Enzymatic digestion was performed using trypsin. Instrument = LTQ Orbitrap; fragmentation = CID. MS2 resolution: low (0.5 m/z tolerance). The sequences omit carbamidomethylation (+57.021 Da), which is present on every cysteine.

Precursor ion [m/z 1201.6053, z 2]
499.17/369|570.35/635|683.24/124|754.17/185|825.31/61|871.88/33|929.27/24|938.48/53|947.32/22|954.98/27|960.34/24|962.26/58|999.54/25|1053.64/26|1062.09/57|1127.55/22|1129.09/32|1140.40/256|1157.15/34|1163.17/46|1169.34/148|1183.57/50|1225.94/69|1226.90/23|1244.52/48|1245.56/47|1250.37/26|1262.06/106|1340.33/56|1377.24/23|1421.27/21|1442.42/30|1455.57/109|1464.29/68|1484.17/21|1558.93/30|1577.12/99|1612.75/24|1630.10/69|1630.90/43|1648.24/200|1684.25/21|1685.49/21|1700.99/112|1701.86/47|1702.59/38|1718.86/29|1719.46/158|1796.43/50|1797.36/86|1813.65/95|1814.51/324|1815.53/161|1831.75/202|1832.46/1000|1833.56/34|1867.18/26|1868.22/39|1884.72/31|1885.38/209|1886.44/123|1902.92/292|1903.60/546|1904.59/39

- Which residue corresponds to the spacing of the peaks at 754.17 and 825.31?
  Delta = 71.14; match: alanine (A) (residue mass 71.04).

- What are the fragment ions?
  * 499.17 = y4
* 683.24 = y6 +LA
* 754.17 = y7 +A
* 825.31 = y8 +A
* 938.48 = y9 +L
* 1140.40 = y11 +SD
* 1340.33 = y13 +TV
* 1455.57 = y14 +D
* 947.32 = b8
* 1062.09 = b9 +D
* 1163.17 = b10 +T
* 1262.06 = b11 +V
* 1464.29 = b13 +SD
* 1648.24 = b15 +LA
* 1719.46 = b16 +A
* 1832.46 = b17 +L
* 1903.60 = b18 +A
* 929.27 = b8-18
* 1702.59 = b16-17
* 1814.51 = b17-18
* 570.35 = y5 or y11(2+)
* 1833.56 = b17+i
* 1904.59 = b18+i

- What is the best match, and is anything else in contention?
  - EFAEENNLDTVSDLAALAPNLR (0.99)